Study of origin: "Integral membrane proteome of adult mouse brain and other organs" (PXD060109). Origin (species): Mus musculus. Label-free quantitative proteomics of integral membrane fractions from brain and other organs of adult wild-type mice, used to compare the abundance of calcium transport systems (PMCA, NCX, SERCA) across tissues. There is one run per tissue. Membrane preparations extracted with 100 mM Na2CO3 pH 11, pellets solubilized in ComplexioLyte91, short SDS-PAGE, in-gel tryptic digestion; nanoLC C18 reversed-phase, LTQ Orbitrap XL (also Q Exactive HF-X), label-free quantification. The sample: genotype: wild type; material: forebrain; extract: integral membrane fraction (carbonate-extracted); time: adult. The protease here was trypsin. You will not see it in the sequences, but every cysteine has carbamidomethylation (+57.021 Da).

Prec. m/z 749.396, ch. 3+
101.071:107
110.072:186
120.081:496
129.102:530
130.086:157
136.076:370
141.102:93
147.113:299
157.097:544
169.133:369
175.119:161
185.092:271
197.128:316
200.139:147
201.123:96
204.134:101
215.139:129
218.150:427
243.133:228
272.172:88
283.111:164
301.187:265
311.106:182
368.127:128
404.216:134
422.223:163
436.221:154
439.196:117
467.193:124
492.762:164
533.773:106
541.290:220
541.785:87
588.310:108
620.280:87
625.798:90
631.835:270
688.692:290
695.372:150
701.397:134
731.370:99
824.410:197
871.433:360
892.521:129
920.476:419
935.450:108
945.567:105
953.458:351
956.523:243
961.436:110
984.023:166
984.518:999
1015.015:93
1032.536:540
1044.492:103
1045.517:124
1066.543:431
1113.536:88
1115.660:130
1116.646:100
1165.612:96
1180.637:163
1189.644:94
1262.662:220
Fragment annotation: 147.113 [y1+], 218.150 [y2+], 404.216 [y4+], 695.372 [y6+], 824.410 [y7+], 953.458 [y8+], 1066.543 [y9+], 533.773 [y9++], 1165.612 [y10+], 1262.662 [y11+], 631.835 [y11++], 871.433 [b7+], 436.221 [b7++], 984.518 [b8+], 492.762 [b8++], 541.290 [b9++], 1180.637 [b10+], 1015.015 [b17++], 129.102 [y1-H2O+], 130.086 [y1-NH3+], 200.139 [y2-H2O+], 201.123 [y2-NH3+], 935.450 [y8-H2O+], 1116.646 [b10-CH4SO+], 956.523 [a8+], 169.133 [int PV-CO], 197.128 [int PV], 215.139 [int EL-CO], 243.133 [int EL], 136.076 [imm Y]
Match: M[Oxidation]DELRPLIPVLEEYKADAK
Certainty: 99%
Monoisotopic mass: 2245.1664 Da
Matched intensity: 56%
Organism: Mus musculus
Order not fixed by the main ion series: M1-L7, Y14-K15, A16-D17